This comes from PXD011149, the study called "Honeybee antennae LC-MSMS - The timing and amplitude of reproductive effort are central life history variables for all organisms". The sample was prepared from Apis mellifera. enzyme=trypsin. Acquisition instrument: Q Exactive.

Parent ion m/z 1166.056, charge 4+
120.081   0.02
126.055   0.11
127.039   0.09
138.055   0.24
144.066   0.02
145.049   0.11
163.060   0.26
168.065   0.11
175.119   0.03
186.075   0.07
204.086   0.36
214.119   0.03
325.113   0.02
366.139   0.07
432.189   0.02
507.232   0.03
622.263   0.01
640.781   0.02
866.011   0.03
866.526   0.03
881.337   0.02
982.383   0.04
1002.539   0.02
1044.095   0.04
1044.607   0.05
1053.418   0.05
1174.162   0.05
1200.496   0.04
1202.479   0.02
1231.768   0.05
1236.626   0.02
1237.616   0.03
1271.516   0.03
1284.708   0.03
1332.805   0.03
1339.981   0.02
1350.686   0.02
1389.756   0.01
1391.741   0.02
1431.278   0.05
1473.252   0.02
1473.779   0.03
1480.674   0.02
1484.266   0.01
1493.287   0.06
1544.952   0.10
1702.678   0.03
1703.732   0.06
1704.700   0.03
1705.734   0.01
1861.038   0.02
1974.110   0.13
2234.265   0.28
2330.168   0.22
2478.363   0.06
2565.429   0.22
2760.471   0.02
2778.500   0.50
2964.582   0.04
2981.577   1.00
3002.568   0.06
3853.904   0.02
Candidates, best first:
- NVSMIFINEADVLTPGRPILPNIVR, glycosylated (about 1882 Da of glycan, composition uncertain), taking the precursor as the M+1 isotope peak | fairly high
Fragment ions:
120.081   0.02 <F immonium>
126.055   0.11 <unassigned>
127.039   0.09 <unassigned>
138.055   0.24 <ox HexNAc fragment>
144.066   0.02 <ox HexNAc fragment>
145.049   0.11 <unassigned>
163.060   0.26 <unassigned>
168.065   0.11 <ox HexNAc-2H2O>
175.119   0.03 <y1>
186.075   0.07 <ox HexNAc-H2O>
204.086   0.36 <ox HexNAc>
214.119   0.03 <b2>
325.113   0.02 <unassigned>
366.139   0.07 <ox HexHexNAc>
432.189   0.02 <b4>
507.232   0.03 <unassigned>
622.263   0.01 <unassigned>
640.781   0.02 <unassigned>
866.011   0.03 <y16^2>
866.526   0.03 <unassigned>
881.337   0.02 <unassigned>
982.383   0.04 <unassigned>
1002.539   0.02 <unassigned>
1044.095   0.04 <y19^2>
1044.607   0.05 <unassigned>
1053.418   0.05 <unassigned>
1174.162   0.05 <y21^2>
1200.496   0.04 <unassigned>
1202.479   0.02 <unassigned>
1231.768   0.05 <y11>
1236.626   0.02 <unassigned>
1237.616   0.03 <unassigned>
1271.516   0.03 <unassigned>
1284.708   0.03 <unassigned>
1332.805   0.03 <y12>
1339.981   0.02 <unassigned>
1350.686   0.02 <unassigned>
1389.756   0.01 <Y0^2>
1391.741   0.02 <unassigned>
1431.278   0.05 <unassigned>
1473.252   0.02 <unassigned>
1473.779   0.03 <unassigned>
1480.674   0.02 <unassigned>
1484.266   0.01 <unassigned>
1493.287   0.06 <unassigned>
1544.952   0.10 <y14>
1702.678   0.03 <unassigned>
1703.732   0.06 <unassigned>
1704.700   0.03 <unassigned>
1705.734   0.01 <unassigned>
1861.038   0.02 <unassigned>
1974.110   0.13 <y18>
2234.265   0.28 <y20>
2330.168   0.22 <unassigned>
2478.363   0.06 <y22>
2565.429   0.22 <y23>
2760.471   0.02 <unassigned>
2778.500   0.50 <Y0>
2964.582   0.04 <unassigned>
2981.577   1.00 <Y1>
3002.568   0.06 <unassigned>
3853.904   0.02 <unassigned>